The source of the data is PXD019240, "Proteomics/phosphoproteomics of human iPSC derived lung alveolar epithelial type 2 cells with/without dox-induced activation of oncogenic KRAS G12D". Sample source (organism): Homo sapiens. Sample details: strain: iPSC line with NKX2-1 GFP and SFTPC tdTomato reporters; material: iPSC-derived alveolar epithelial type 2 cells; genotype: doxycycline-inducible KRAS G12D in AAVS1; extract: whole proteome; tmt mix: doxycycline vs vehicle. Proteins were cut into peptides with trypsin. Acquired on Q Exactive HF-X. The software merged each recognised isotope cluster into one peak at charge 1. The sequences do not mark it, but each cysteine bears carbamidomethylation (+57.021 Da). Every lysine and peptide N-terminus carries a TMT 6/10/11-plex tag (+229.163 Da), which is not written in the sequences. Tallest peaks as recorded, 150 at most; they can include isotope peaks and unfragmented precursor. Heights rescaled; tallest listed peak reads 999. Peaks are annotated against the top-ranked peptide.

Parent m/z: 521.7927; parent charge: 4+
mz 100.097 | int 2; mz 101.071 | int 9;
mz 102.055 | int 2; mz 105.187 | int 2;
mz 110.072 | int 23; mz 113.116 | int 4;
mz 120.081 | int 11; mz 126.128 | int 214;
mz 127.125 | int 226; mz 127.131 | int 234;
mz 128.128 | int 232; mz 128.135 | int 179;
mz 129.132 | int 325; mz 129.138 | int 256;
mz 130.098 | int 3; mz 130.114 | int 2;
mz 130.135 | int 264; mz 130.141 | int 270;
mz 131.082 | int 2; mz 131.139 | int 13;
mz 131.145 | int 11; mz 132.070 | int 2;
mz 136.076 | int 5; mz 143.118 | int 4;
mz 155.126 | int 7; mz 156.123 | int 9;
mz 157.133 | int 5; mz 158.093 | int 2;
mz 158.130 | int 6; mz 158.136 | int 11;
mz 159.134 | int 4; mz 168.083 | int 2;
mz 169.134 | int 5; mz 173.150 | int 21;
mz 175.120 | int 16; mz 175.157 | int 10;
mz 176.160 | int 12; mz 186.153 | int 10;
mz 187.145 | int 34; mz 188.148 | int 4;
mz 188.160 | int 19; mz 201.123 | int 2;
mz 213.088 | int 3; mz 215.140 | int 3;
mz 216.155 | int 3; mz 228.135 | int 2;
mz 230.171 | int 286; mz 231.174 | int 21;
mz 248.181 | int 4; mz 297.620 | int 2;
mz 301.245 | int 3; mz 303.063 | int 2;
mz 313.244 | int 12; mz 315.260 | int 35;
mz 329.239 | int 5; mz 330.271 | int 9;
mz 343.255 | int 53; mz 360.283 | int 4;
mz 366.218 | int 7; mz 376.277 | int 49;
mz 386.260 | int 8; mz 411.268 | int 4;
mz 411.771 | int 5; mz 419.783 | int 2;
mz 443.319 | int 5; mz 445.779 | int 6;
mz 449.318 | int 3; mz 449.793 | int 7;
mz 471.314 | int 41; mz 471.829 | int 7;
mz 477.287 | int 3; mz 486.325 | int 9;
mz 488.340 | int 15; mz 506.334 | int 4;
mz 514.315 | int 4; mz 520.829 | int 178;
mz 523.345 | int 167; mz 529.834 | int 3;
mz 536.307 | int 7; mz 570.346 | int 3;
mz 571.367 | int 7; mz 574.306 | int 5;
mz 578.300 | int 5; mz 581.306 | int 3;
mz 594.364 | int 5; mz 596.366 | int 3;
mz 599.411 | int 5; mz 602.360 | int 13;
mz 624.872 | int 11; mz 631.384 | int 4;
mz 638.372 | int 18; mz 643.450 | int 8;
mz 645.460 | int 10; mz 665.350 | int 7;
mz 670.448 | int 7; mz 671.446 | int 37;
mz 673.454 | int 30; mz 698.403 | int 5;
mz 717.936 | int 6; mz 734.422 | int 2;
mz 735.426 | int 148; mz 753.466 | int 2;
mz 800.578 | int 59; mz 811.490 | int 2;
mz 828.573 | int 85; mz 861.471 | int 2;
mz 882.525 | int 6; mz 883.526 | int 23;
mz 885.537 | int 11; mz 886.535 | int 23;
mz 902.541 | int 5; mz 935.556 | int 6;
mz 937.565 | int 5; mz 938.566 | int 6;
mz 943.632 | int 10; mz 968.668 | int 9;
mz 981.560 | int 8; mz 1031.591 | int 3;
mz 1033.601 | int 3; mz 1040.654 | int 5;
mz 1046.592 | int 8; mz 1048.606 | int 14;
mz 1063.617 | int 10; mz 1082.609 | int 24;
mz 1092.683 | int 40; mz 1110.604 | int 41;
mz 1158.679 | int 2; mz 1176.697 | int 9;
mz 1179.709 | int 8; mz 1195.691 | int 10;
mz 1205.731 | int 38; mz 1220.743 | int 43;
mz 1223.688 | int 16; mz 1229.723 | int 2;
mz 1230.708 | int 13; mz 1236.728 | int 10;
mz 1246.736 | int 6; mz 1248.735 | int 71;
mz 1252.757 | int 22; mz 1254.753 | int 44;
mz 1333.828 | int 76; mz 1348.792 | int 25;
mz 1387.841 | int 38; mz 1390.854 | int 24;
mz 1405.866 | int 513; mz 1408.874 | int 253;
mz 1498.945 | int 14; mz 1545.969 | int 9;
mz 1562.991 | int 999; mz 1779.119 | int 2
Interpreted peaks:
  376.28 y1
  536.31 y2
  665.35 y3
  861.47 y5
  411.27 b3++
  981.56 b4
  1110.60 b5
  1223.69 b6
  1082.61 a5
  1195.69 a6
  102.06 E immonium
  136.08 Y immonium
  230.17 whole tag
  126.13 reporter ion
  127.13 reporter ion
  127.13 reporter ion
  128.13 reporter ion
  128.14 reporter ion
  129.13 reporter ion
  129.14 reporter ion
  130.14 reporter ion
  130.14 reporter ion
  131.14 reporter ion
  131.15 reporter ion
  231.17 whole tag isotope
Putative IDs:
* AKYCELPVECK, probability 90%
Elemental formula: C84[13C]12H157N18[15N]3O25S2
Theoretical neutral mass: 2083.1415 Da
Share of listed intensity explained: 42%
Backbone bonds with an ion: 7 of 10
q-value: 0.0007